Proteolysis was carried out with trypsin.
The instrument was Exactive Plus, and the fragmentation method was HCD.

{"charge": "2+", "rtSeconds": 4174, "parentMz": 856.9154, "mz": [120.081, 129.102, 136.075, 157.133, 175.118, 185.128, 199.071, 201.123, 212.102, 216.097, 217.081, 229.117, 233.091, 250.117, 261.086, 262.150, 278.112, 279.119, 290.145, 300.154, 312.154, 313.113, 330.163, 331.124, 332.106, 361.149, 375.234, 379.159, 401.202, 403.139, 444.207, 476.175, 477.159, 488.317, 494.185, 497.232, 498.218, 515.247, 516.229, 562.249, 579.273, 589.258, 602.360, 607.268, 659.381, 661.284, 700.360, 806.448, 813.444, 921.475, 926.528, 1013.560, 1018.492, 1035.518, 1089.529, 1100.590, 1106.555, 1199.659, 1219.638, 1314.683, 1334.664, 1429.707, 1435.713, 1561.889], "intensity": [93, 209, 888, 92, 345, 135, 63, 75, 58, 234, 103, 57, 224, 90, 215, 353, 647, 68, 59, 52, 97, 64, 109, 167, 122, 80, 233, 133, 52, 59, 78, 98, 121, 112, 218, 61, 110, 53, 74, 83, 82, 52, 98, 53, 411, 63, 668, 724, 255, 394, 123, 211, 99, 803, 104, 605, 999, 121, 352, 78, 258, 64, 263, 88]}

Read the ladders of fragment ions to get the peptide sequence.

The precursor's neutral mass is 1711.816 Da, given m/z 856.9154 and charge 2+.

y series from the C-terminal end, starting value H2O + H+ (19.018):
y1 175.118: +156.100 = R
y2 262.150: +87.032 = S
y3 375.234: +113.084 = L/I
y4 488.317: +113.083 = L/I
y5 602.360: +114.043 = N
y6 659.381: +57.021 = G
y7 806.448: +147.067 = F
y8 921.475: +115.027 = D
y9 1035.518: +114.043 = N
y10 1106.555: +71.037 = A
y11 1219.638: +113.083 = L/I
y12 1334.664: +115.026 = D
y13 1435.713: +101.049 = T
Interval from the last y ion to the full peptide (MH+): 277.11 = a mass that would fit N + Y

b fragments, read from the N-terminus, starting with one proton (1.007):
b2 278.112: +277.105 = a mass that would fit N + Y
b3 379.159: +101.047 = T
b4 494.185: +115.026 = D
b5 607.268: +113.083 = L/I

Combined: (277.105 Da)TDLANDFGNLLSR. These steps give only the mass of each gap. Mass does not tell L from I, so L stands for either.

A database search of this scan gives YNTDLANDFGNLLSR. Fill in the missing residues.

YN weighs 277.106, for the gap of 277.105.
The whole peptide comes to 1711.817 Da, against 1711.816 measured.

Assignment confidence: very high, 99%
Fragment matches: 120.081 imm. F, 136.075 imm. Y, 157.133 internal LA-28, 175.118 y(1), 185.128 internal LA, 199.071 internal TD-18, 201.123 internal LS, 216.097 internal NT, 217.081 internal TD, 229.117 internal DL, 250.117 a(2), 261.086 b(2)-17, 262.150 y(2), 278.112 b(2), 300.154 internal DLA, 312.154 internal TDL-18, 313.113 internal NTD-18, 330.163 internal TDL, 331.124 internal NTD, 361.149 b(3)-18, 375.234 y(3), 379.159 b(3), 401.202 internal TDLA, 444.207 internal NTDL, 476.175 b(4)-18, 477.159 b(4)-17, 488.317 y(4), 494.185 b(4), 579.273 a(5), 589.258 b(5)-18, 602.360 y(5), 607.268 b(5), 659.381 y(6), 661.284 b(6)-17, 806.448 y(7), 921.475 y(8), 1018.492 y(9)-17, 1035.518 y(9), 1089.529 y(10)-17, 1106.555 y(10), 1219.638 y(11), 1334.664 y(12), 1435.713 y(13)